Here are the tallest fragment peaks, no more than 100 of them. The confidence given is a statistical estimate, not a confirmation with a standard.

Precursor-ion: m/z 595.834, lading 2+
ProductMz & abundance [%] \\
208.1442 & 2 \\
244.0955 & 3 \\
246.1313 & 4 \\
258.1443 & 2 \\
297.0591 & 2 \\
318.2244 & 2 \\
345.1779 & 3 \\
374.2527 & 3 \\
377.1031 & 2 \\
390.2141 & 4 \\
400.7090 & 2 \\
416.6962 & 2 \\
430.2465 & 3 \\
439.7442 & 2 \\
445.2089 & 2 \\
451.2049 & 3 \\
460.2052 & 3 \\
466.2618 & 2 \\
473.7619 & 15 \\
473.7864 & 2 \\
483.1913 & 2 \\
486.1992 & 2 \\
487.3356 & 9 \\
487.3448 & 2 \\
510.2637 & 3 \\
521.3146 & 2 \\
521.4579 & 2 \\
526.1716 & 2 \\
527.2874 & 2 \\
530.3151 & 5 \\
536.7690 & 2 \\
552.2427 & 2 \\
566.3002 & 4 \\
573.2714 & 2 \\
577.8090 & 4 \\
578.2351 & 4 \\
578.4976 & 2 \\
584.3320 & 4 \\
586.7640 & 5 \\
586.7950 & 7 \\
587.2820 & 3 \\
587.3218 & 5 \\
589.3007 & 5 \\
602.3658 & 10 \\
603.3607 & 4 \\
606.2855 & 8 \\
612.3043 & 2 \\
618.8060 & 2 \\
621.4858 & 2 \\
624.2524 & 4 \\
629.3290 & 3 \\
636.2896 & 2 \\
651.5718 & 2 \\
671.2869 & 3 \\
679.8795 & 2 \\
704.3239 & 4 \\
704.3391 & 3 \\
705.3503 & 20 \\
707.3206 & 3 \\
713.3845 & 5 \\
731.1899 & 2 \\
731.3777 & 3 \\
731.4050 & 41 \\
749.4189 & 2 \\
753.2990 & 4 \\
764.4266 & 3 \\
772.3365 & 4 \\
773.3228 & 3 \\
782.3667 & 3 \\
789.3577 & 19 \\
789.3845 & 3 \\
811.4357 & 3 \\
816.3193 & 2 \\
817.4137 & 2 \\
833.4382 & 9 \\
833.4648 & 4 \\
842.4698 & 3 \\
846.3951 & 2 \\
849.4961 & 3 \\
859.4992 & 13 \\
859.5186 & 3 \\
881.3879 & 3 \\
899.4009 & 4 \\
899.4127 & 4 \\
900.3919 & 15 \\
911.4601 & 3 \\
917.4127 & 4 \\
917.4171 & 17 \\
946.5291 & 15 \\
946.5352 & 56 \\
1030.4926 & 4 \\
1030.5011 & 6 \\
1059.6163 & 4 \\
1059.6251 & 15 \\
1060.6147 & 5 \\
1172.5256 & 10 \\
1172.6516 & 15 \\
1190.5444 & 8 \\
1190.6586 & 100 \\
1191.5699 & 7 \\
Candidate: MLSKEDIAKR
ID confidence: confident
Close rivals: nothing close
Elemental formula: C50H91N15O16S; Theoretical neutral mass: 1189.6489 Da; Intensity explained: 39%; Bond coverage: 7 of 9; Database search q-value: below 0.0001; Neutral mass: 1189.653 Da; Order taken from the database: A8-R10
Annotated peaks:
| m/z | ion |
|---|---|
| 345.1779 | internal SKE |
| 374.2527 | y(3) |
| 430.2465 | y(7)++ |
| 460.2052 | internal SKED |
| 473.7619 | y(8)++ |
| 487.3356 | y(4) |
| 521.3146 | y(9)-H2O++ |
| 530.3151 | y(9)++ |
| 587.3218 | precursor-NH3++ |
| 589.3007 | b(5) |
| 602.3658 | y(5) |
| 704.3239 | b(6) |
| 713.3845 | y(6)-H2O |
| 731.4050 | y(6) |
| 817.4137 | b(7) |
| 842.4698 | y(7)-NH3 |
| 859.4992 | y(7) |
| 946.5291 | y(8) |
| 1059.6163 | y(9) |
| 1060.6147 | y(9) isotope |
| 1190.6586 | precursor |

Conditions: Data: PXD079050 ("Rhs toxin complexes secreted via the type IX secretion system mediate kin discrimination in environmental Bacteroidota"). Source species: Chryseobacterium nematophagum. Experimental condition: material: culture supernatant (secreted proteins); time: overnight culture; extract: TCA precipitation. Proteins were subjected to digestion with trypsin. For these measurements the instrument was timsTOF HT.